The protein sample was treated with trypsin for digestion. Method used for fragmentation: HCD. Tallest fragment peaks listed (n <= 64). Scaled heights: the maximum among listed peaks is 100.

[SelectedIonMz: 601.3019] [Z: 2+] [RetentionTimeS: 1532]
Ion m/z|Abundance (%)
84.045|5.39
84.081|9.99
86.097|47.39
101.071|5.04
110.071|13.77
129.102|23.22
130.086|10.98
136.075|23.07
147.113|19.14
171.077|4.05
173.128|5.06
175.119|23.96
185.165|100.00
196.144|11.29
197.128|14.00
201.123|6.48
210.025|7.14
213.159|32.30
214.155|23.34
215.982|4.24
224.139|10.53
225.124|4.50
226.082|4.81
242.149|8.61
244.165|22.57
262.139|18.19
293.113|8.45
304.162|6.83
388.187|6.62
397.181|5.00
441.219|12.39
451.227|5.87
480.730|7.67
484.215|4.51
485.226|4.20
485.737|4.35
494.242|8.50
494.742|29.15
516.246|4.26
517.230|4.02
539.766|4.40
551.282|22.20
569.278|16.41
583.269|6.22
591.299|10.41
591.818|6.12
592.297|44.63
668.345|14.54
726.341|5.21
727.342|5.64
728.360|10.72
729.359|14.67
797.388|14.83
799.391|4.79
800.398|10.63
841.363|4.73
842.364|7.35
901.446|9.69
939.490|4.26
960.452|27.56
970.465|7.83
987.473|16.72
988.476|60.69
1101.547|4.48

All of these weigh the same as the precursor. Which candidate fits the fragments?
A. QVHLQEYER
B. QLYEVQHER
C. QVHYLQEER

(B)
For the b and y ions, the match counts are 2 for A, 9 for B and 2 for C.

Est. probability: 99%
Explained peaks: 175.119 [y1], 304.162 [y2], 441.219 [y3], 569.278 [y4], 668.345 [y5], 797.388 [y6], 960.452 [y7], 480.730 [y7^2], 242.149 [b2], 224.139 [b2-H2O], 225.124 [b2-NH3], 388.187 [b3-NH3], 516.246 [b4-H2O], 517.230 [b4-NH3], 101.071 [a1], 214.155 [a2], 592.297 [p-H2O^2], 84.045 [imm. E-H2O], 86.097 [imm. L/I], 110.071 [imm. H], 136.075 [imm. Y]